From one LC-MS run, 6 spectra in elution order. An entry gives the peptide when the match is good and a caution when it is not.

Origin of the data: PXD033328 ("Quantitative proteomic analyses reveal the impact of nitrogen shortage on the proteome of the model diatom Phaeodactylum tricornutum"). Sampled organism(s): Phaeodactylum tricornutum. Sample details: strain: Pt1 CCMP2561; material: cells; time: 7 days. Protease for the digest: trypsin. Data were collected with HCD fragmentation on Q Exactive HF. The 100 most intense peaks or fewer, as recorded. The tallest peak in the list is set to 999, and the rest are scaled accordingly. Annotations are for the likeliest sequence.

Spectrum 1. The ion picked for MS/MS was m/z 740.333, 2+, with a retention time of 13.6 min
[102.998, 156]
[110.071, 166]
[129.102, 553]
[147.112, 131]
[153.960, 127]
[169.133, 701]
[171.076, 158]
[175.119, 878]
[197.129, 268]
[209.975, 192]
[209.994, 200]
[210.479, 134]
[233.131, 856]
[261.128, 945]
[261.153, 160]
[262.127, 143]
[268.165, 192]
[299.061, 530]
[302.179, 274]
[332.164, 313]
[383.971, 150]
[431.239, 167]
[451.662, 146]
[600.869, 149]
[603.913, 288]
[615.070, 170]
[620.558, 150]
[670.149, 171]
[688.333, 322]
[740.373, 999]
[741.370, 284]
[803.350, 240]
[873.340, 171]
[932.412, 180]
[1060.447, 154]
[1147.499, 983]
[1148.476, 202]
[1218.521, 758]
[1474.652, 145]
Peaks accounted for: 1147.499 is y10, 261.128 is b2, 175.119 is y1, 233.131 is a2, 1218.521 is y11, 688.333 is y6, 332.164 is b3, 197.129 is b2-CH4SO, 803.350 is y7, 268.165 is b3-CH4SO, 932.412 is y8, 1060.447 is y9
Plausible peptides:
#1 M[+15.9949]LASQEDQAAQDR at M+1 (secure)
Share of listed intensity explained: 47% | Backbone bonds with an ion: 7 of 12 | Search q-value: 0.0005 | From protein: TAP42-like protein (PHATRDRAFT_43438, B7FS86) | Measured neutral mass: 1478.651 Da (M+1 peak) | Residues the ladder does not order: M1-L2, Q8-D12

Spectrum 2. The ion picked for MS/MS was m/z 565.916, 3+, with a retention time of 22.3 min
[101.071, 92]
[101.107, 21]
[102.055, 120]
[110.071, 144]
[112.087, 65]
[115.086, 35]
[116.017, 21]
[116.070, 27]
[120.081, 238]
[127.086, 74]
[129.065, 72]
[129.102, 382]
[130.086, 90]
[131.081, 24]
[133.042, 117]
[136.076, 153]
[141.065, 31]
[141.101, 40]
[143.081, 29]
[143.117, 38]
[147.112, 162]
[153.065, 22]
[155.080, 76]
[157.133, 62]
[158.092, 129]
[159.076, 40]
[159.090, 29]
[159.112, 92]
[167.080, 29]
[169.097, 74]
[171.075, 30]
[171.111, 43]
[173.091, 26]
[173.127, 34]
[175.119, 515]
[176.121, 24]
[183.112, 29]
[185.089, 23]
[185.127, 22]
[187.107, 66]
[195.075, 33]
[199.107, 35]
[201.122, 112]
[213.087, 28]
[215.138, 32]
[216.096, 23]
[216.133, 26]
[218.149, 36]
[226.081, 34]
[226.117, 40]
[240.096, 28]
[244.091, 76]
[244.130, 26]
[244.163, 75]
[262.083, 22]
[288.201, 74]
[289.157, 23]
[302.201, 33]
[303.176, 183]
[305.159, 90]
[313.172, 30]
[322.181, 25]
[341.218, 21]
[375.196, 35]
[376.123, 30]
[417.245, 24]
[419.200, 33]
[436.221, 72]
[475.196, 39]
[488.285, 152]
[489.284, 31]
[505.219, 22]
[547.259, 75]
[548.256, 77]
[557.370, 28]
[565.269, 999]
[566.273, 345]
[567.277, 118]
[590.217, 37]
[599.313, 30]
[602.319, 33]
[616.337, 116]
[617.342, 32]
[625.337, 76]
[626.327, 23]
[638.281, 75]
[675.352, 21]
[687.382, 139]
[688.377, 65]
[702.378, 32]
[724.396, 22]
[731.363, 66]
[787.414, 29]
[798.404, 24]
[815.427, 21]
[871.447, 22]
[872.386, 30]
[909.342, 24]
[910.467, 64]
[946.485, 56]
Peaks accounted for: 175.119 is y1, 488.285 is y4, 687.382 is y6, 158.092 is y1-NH3, 102.055 is imm E, 133.042 is a1, 616.337 is y5, 101.071 is imm Q, 288.201 is y2, 112.087 is imm R-NH3, 475.196 is b4, 590.217 is b5, 617.342 is y5 isotope, 489.284 is y4 isotope, 599.313 is y5-NH3, 376.123 is b3, 176.121 is y1 isotope, 798.404 is y7-NH3, 417.245 is y3, 262.083 is b2, 815.427 is y7
Plausible peptides:
#1 C[+57.0215]TNVDEC[+57.0215]QAQAELR at M+2 (secure)
Share of listed intensity explained: 24% | Backbone bonds with an ion: 11 of 13 | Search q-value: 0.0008 | From protein: Uncharacterized protein (PTTT1_LOCUS14880, A0A8J9S2L5) | Measured neutral mass: 1694.726 Da (M+2 peak) | Residues the ladder does not order: C1-T2, E6-C7

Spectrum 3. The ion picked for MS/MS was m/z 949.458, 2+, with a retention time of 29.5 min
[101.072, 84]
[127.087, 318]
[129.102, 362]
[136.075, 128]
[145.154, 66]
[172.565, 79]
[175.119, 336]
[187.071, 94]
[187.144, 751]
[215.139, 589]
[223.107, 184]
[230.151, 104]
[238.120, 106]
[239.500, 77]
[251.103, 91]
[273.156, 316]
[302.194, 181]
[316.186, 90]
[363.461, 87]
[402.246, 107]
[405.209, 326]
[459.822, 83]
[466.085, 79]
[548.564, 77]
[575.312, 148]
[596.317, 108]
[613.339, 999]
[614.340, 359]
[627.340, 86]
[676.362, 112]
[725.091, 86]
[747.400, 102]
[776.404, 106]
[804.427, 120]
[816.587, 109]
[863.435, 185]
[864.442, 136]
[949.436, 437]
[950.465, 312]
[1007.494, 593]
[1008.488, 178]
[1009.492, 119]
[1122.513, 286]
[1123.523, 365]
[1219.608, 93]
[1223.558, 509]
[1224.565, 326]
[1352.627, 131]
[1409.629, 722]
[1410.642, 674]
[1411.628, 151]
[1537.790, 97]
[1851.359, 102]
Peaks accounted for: 129.102 is y1-H2O, 405.209 is y5, 273.156 is y3-H2O, 223.107 is a2, 575.312 is y7, 136.075 is imm Y, 804.427 is y10, 676.362 is y8, 747.400 is y9, 251.103 is b2, 101.072 is imm Q
Plausible peptides:
#1 SYNANQSSLQGATGLGGSGK at M+1 (probable)
Share of listed intensity explained: 16% | Backbone bonds with an ion: 6 of 19 | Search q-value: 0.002 | From protein: K Homology domain-containing protein (PHATRDRAFT_44729, B7FVF4) | Measured neutral mass: 1896.901 Da (M+1 peak) | Residues the ladder does not order: S1-Y2, N3-Q10, G14-L15, G16-K20

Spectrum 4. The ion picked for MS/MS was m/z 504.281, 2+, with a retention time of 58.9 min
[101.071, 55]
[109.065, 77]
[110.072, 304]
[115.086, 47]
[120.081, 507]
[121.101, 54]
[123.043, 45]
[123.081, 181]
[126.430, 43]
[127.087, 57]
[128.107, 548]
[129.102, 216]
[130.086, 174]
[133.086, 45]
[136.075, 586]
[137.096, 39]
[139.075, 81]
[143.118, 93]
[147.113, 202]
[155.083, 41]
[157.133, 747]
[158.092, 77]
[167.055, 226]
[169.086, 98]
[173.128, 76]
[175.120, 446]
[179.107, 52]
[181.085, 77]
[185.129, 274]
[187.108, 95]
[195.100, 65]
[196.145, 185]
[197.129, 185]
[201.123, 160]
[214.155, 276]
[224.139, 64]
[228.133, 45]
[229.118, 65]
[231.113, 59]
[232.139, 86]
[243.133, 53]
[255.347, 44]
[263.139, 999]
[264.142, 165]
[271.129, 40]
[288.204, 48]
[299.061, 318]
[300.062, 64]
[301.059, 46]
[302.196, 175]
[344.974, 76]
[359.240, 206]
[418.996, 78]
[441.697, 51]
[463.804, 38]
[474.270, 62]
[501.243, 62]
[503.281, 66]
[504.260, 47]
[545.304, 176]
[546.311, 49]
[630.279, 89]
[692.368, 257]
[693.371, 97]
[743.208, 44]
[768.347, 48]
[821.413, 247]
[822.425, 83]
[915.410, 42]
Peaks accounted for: 157.133 is a2, 120.081 is imm F, 175.120 is y1, 185.129 is b2, 692.368 is y6, 821.413 is y7, 359.240 is y3, 545.304 is y5, 693.371 is y6 isotope, 158.092 is y1-NH3, 474.270 is y4, 546.311 is y5 isotope, 288.204 is y2
Plausible peptides:
#1 AIEFADALR at M+2 (probable)
Share of listed intensity explained: 30% | Backbone bonds with an ion: 7 of 8 | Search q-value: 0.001 | From protein: protein-tyrosine sulfotransferase (PHATRDRAFT_42741, B7FPD3) | Measured neutral mass: 1006.547 Da (M+2 peak) | Residues the ladder does not order: A1-I2

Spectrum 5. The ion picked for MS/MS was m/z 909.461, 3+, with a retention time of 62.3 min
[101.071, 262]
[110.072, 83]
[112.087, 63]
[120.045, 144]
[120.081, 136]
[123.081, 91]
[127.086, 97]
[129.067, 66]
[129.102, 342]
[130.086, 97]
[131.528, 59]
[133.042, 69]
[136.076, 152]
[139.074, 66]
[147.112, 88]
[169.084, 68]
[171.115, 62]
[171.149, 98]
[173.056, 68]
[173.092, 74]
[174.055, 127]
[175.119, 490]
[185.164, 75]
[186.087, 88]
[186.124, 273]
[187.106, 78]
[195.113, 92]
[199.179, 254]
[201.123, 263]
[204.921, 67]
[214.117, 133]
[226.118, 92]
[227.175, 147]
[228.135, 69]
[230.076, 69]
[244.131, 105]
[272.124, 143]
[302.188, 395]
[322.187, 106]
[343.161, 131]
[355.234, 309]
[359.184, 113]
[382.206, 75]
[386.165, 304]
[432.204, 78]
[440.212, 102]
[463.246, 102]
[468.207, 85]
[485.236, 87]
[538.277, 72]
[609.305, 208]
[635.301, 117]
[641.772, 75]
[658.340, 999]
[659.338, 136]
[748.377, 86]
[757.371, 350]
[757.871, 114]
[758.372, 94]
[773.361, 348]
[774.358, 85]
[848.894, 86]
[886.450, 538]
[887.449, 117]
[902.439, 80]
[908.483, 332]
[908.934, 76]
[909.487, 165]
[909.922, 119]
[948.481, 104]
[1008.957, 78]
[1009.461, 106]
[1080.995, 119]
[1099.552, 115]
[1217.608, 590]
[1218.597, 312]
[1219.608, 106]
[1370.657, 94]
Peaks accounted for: 1217.608 is y11, 175.119 is y1, 355.234 is b3, 386.165 is int(NGVD), 101.071 is imm Q, 199.179 is a2, 609.305 is y11^2+, 227.175 is b2, 272.124 is int(GVD), 343.161 is int(DVQ), 635.301 is y5, 948.481 is y8, 440.212 is int(DVQP), 463.246 is y3, 186.087 is int(GGA), 748.377 is y6, 382.206 is int(VQPG), 133.042 is imm C(cam), 112.087 is imm R-NH3
Plausible peptides:
#1 LLQVQGGAENGVDVQPGDSLLGDC[+57.0215]KR at M+1 (favoured)
#2 LLQVQGGAEN[+0.9840]GVDVQPGDSLLGDC[+57.0215]KR (outside chance)
The extra dalton could be deamidation or an isotope peak.
From protein: Nucleoside-diphosphate-sugar epimerases-like protein (PHATRDRAFT_49437, B7GAK9) | Measured neutral mass: 2725.361 Da (M+1 peak)

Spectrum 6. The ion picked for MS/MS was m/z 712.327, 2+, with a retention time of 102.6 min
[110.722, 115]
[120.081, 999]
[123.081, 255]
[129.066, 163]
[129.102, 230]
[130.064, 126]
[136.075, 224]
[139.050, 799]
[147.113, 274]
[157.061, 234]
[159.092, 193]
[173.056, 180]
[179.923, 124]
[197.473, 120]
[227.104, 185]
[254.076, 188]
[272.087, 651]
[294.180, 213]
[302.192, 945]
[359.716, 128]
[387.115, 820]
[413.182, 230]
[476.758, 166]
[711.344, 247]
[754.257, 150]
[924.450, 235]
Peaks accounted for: 120.081 is imm F, 387.115 is b4, 139.050 is b2-H2O, 272.087 is b3, 147.113 is y1, 157.061 is b2, 413.182 is int(PEW), 129.102 is y1-H2O, 294.180 is y2, 159.092 is imm W, 254.076 is b3-H2O, 227.104 is int(PE), 173.056 is int(GD), 129.066 is a2
Plausible peptides:
#1 [+42.0106]-GGDDIPEWFAFK (probable)
Share of listed intensity explained: 65% | Backbone bonds with an ion: 5 of 11 | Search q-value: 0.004 | From protein: sulfate adenylyltransferase (PHATRDRAFT_42282, B7GA44) | Measured neutral mass: 1422.639 Da | Residues the ladder does not order: G1-G2, I5-A10